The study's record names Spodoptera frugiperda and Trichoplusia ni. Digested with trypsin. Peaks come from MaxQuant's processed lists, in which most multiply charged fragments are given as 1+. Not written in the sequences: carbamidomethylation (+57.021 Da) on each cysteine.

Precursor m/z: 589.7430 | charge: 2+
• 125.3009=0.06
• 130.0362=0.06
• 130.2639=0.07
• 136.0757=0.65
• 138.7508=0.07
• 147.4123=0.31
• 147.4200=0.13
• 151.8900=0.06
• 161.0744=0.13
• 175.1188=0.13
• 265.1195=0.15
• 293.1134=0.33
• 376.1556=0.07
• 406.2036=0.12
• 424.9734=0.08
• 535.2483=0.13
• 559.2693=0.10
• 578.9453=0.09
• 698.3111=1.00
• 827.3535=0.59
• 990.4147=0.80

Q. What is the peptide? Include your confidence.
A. GMYEYESGSR
Confidence in the match: high, 99%

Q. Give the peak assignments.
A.
- y1, 175.12
- y4, 406.20
- y5, 535.25
- y6, 698.31
- y7, 827.35
- y8, 990.41
- a2, 161.07
- internal YE-CO, 265.12
- internal YE, 293.11
- imm Y, 136.08

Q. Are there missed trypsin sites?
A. Zero.

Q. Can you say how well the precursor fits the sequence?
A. Theory gives m/z 589.7428; the error is then +0.4 ppm.

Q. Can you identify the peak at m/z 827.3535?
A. The m/z 827.3535 peak is y7, meaning the last 7 residues (EYESGSR), charge 1+.

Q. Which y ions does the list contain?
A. y1, y4, y5, y6, y7 and y8.